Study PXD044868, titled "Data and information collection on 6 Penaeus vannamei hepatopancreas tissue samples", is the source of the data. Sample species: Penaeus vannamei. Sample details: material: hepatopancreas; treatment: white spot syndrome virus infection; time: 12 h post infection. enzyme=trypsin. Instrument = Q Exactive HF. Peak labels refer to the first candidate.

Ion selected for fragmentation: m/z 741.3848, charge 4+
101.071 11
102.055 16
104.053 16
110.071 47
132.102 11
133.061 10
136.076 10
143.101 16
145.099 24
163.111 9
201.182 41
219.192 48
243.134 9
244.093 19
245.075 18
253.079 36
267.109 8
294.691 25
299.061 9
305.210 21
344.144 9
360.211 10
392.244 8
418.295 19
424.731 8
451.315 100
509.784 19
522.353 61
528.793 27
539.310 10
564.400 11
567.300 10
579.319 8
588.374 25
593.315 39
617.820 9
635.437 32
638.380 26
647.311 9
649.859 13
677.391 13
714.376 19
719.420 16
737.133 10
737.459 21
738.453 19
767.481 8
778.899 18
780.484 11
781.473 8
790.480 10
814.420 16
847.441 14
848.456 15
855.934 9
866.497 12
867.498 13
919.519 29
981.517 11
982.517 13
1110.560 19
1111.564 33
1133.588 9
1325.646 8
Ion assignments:
- 451.315: y1 +K[iTRAQ8plex]
- 588.374: y2 +H
- 294.691: y2++
- 719.420: y3 +M
- 360.211: y3++
- 848.456: y4 +E
- 424.731: y4++
- 509.784: y6++ +GL
- 1133.588: y7 +N[Deamidated]
- 567.300: y7++
- 617.820: y8++ +T
- 418.295: b1 +[iTRAQ8plex]-I
- 677.391: b3 +MQ
- 790.480: b4 +L
- 919.519: b5 +E
- 528.793: b6++ +H
- 593.315: b7++ +E
- 649.859: b8++ +L
- 714.376: b9++ +E
- 778.899: b10++ +E
- 814.420: b11++ +A
- 855.934: b12-H2O++
- 737.133: prec-NH3++++
- 243.134: int(LE)
- 267.109: int(EH)
- 101.071: immonium Q
- 102.055: immonium E
- 104.053: immonium M
- 110.071: immonium H
- 305.210: intact tag
Plausible peptides:
  [iTRAQ8plex]-IMQLEHELEEATTN[Deamidated]GLEMHK[iTRAQ8plex]	near certain, 99%
Modified residues: an iTRAQ 8-plex tag on the N-terminus, deamidation on N14 and an iTRAQ 8-plex tag on K20 | Elemental formula: C113[13C]14H208N32[15N]2O42S2 | Calculated mass: 2961.5037 Da | Bonds covered: 17 of 19 | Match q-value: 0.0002 | Source protein: Putative transport and Golgi organization protein 1 (C7M84_009288, A0A3R7QMM2) | Protein positions: 940-959 | Residues the ladder does not order: M2-Q3, G15-L16